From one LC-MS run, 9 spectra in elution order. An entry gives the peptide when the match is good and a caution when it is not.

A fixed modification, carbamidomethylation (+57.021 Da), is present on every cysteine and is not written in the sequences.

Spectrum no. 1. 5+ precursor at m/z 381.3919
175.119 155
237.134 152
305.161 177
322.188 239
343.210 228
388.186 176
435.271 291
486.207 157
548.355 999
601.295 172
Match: KSGDDDERESVHLIFR
Confidence: fairly confident, 90%
Molecular formula: C80H127N25O29; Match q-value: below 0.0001; Stretches of unproven order: K1-D4, D5-V11
Peaks accounted for:
- y1, 175.119
- VH internal, 237.134
- y2-NH3, 305.161
- y2, 322.188
- y5++, 343.210
- b4, 388.186
- y3, 435.271
- y4, 548.355

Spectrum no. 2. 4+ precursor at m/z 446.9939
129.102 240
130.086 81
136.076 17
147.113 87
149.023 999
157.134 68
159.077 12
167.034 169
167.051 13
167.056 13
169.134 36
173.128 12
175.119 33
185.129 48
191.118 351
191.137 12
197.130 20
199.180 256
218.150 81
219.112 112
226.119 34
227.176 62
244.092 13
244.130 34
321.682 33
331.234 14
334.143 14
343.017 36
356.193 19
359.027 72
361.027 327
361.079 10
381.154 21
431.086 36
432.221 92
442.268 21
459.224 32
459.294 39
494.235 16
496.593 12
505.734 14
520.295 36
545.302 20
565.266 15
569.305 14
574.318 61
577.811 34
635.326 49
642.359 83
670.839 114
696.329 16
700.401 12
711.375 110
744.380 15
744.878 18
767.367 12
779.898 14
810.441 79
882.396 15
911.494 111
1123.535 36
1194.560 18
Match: LLAFADDKTVHDQLAK
Confidence: confident, 99%
Molecular formula: C80H129N21O25; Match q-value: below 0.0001; Stretches of unproven order: none
Peaks accounted for:
- y1-H2O, 129.102
- y1-NH3, 130.086
- y1, 147.113
- a2, 199.180
- y2, 218.150
- b2, 227.176
- y3, 331.234
- y6++, 356.193
- HDQ internal, 381.154
- y4-NH3, 442.268
- y4, 459.294
- HDQL internal, 494.235
- y13+++, 496.593
- y9++, 520.295
- y10-NH3++, 569.305
- y5, 574.318
- y10++, 577.811
- y11++, 635.326
- y12++, 670.839
- y6, 711.375
- y13++, 744.380
- y13++ M+1, 744.878
- y14++, 779.898
- y7, 810.441
- y8, 911.494

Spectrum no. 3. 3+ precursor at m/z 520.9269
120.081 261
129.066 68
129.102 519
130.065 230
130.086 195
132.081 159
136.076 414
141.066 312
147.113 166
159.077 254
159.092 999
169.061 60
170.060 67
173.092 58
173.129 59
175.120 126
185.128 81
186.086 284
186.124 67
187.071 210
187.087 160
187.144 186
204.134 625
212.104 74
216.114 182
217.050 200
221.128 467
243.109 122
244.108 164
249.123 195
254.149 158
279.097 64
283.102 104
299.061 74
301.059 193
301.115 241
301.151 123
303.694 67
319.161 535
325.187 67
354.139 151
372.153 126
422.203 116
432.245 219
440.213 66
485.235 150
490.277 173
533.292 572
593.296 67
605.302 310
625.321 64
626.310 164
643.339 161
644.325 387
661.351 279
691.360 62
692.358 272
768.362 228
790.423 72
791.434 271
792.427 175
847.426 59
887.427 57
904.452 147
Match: ADGQLATGWQTIDGK
Confidence: confident, 99%
Molecular formula: C67H105N19O24; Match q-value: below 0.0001; Stretches of unproven order: A1-D2, G3-Q4, A6-T7
Peaks accounted for:
- y1-H2O, 129.102
- y1-NH3, 130.086
- y1, 147.113
- a2, 159.077
- imm(W), 159.092
- b2-H2O, 169.061
- AT internal, 173.092
- LA internal, 185.128
- GQ internal, 186.086
- y2-H2O, 186.124
- b2, 187.071
- y2, 204.134
- GW-CO internal, 216.114
- GW internal, 244.108
- DGQ internal, 301.115
- y3-H2O, 301.151
- y3, 319.161
- b4-H2O, 354.139
- b4, 372.153
- y4, 432.245
- b5, 485.235
- y5, 533.292
- y6-H2O, 643.339
- y6-NH3, 644.325
- y6, 661.351
- y7, 847.426
- y8-NH3, 887.427
- y8, 904.452

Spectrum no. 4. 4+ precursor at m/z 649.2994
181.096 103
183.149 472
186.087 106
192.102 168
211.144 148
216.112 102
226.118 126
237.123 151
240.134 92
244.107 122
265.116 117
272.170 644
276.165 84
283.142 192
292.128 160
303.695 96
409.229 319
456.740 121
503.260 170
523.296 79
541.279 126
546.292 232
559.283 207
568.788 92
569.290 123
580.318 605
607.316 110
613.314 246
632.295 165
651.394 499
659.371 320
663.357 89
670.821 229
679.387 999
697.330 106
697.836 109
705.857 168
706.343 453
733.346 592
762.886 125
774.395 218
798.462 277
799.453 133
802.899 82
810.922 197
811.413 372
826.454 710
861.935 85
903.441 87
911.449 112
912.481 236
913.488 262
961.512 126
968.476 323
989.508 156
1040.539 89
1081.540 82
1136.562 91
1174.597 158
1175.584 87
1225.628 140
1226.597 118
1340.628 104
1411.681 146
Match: YTPAAVYTHPEVAMCGITEEQAR
Confidence: tentative, 60%
Other contenders: something unlisted, tentative, 40%
Peaks accounted for:
- a2, 237.123
- b2, 265.116
- y4, 503.260
- y5, 632.295
- y6, 733.346
- y8, 903.441

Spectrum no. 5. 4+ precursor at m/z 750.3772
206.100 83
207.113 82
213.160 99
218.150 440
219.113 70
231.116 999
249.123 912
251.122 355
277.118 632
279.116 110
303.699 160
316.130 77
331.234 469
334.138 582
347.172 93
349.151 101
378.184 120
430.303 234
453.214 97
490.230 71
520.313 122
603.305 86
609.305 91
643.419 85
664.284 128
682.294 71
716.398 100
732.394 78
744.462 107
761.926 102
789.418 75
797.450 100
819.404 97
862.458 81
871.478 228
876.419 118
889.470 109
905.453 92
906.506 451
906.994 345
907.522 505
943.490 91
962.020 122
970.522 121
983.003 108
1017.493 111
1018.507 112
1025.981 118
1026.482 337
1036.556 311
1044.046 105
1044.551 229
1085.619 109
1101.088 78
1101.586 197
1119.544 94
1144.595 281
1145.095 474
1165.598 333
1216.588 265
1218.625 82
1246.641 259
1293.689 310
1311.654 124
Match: VMFEGFSNFQAFATKKEEYTNVVIAK
Confidence: confident, 99%
Molecular formula: C139H208N32O40S; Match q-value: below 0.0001; Stretches of unproven order: V1-M2, G5-F6, A11-F12, T14-K15, N21-V22, A25-K26
Peaks accounted for:
- VI internal, 213.160
- y2, 218.150
- AF internal, 219.113
- b2, 231.116
- FE-CO internal, 249.123
- MF-CO internal, 251.122
- FE internal, 277.118
- MF internal, 279.116
- FEG-H2O internal, 316.130
- y3, 331.234
- FEG internal, 334.138
- FQA internal, 347.172
- FSN internal, 349.151
- b3, 378.184
- y4, 430.303
- y6, 643.419
- y7, 744.462
- y13++, 761.926
- y14++, 797.450
- y15-NH3++, 862.458
- y16++, 906.506
- y8, 907.522
- y17-NH3++, 962.020
- y17++, 970.522
- y9, 1036.556
- y18++, 1044.046
- y18++ M+1, 1044.551
- y19++, 1101.088
- y19++ M+1, 1101.586
- y20++, 1144.595
- y20++ M+1, 1145.095
- y10, 1165.598
- y22++, 1246.641
- y11, 1293.689

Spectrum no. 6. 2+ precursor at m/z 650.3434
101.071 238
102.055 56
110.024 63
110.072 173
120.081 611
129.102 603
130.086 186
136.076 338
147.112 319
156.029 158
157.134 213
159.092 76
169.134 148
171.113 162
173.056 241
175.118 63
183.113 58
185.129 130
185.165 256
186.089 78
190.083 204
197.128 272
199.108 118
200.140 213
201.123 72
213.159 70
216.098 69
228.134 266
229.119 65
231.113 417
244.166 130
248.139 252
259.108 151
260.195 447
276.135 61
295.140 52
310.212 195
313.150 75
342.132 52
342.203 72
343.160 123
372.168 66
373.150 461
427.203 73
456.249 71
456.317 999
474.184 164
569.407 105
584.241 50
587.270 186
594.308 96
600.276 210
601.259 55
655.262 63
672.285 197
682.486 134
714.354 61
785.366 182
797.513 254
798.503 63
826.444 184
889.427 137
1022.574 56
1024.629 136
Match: QVDIAGHFDGIK
Confidence: tentative, 50%
Other contenders: DLQVLHDSMIK via the M+1 peak, doubtful, 10%; something unlisted, tentative, 40%
Another sequence also explains some of the peaks.
Peaks accounted for (best match):
- a1, 101.071
- imm(H), 110.072
- imm(F), 120.081
- y1-H2O, 129.102
- y1-NH3, 130.086
- y1, 147.112
- a2, 200.140
- b2, 228.134
- y2, 260.195
- b3, 343.160

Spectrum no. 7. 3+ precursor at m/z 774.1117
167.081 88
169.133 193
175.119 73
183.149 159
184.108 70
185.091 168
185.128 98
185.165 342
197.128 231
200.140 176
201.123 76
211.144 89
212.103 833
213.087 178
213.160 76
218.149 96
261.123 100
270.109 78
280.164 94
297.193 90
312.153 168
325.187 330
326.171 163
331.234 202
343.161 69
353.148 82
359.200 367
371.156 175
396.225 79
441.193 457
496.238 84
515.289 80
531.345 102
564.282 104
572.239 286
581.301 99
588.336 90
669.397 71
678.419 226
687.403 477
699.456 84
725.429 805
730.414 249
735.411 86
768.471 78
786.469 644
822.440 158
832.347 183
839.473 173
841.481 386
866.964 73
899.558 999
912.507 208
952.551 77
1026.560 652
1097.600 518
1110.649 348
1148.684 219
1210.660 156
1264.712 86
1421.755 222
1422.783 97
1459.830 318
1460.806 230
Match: KTTTVGVVIPNIANAYFSILAK
Confidence: confident, 99%
Molecular formula: C108H178N26O30; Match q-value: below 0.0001; Stretches of unproven order: K1-G6, P10-N11, S18-I19, A21-K22
Peaks accounted for:
- y2-H2O, 200.140
- y2-NH3, 201.123
- y2, 218.149
- IPN internal, 325.187
- y3, 331.234
- PNIA internal, 396.225
- y5, 531.345
- PNIANA internal, 581.301
- b6, 588.336
- b7-H2O, 669.397
- y6, 678.419
- b7, 687.403
- b8-H2O, 768.471
- b8, 786.469
- y7, 841.481
- b9, 899.558
- y8, 912.507
- y9, 1026.560
- y10, 1097.600
- b11, 1110.649

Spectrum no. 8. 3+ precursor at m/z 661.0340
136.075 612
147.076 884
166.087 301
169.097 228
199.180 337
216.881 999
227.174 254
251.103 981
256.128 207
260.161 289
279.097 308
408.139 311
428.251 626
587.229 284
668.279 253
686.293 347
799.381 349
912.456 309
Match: ILPDTSADVLINTISPAIQ
Confidence: fairly confident, 90%
Molecular formula: C88H149N21O30; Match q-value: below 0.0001; Stretches of unproven order: P3-V9, L10-S15, P16-A17
Peaks accounted for:
- y1, 147.076
- a2, 199.180
- b2, 227.174
- SPA internal, 256.128
- y2, 260.161
- y4, 428.251
- PDTSAD internal, 587.229
- b9, 912.456

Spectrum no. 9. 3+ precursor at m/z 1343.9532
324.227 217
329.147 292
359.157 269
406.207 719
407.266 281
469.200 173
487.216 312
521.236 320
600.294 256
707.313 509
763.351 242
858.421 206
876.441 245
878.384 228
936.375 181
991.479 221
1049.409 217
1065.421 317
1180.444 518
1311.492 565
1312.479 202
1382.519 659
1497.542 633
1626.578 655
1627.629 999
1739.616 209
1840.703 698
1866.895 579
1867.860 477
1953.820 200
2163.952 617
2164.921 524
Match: SAAEQIDYIEELVNKYPIITIEDAMDENDWDGW[Oxidation]K
Confidence: confident, 99%
Molecular formula: C179H265N41O63S; Stretches of unproven order: S1-E4, D7-Y8, E10-Y16, P17-I18, T20-I21, N28-D29, G32-K34
Peaks accounted for:
- PII internal, 324.227
- b4, 359.157
- y3, 406.207
- b5-H2O, 469.200
- b5, 487.216
- y4, 521.236
- b6, 600.294
- y5, 707.313
- b8, 878.384
- y7, 936.375
- b9, 991.479
- y8, 1065.421
- y9, 1180.444
- y10, 1311.492
- y11, 1382.519
- y12, 1497.542
- y13, 1626.578
- y15, 1840.703
- b16, 1866.895
- y16, 1953.820
- y18, 2163.952

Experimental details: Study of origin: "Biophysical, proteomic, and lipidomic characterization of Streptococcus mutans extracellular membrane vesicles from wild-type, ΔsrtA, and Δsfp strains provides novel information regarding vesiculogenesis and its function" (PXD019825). Species: Streptococcus mutans serotype C. Sample conditions: material: cytoplasmic membrane; medium: Terleckyj defined medium; genotype: srtA deletion. Digest: trypsin. The instrument in this experiment was Q Exactive HF.